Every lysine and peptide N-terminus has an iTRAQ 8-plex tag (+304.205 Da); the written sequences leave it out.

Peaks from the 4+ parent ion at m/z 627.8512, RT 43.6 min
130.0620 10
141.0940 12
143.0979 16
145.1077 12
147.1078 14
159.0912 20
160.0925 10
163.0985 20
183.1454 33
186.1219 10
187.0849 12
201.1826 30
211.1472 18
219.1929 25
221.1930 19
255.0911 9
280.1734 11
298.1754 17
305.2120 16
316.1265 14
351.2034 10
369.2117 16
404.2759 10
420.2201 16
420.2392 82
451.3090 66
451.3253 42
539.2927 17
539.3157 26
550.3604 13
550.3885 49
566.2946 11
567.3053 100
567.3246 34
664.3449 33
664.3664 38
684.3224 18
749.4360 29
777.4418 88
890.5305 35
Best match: DFPIIPISAWEGDNVVK
Chance of being right: 90%
PTMs: only the fixed ones | Bond coverage: 7 of 16 | Protein's organism: Thermococcus eurythermalis
Assigned peaks: 567.3053: b2, 777.4418: b4, 420.2392: b1, 550.3885: y2, 451.3253: y1, 664.3664: b3, 890.5305: b5, 539.3157: a2, 159.0912: imm W, 298.1754: int(PIS), 305.2120: whole tag, 369.2117: int(PISA)

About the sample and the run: Biological source: Thermococcus eurythermalis. Sample conditions: strain: A501; material: cells; medium: Thermococcales rich medium; genome: CP008887-CP008888. The peptides result from digestion with trypsin. The mass spectrometer used for acquisition was TripleTOF 5600.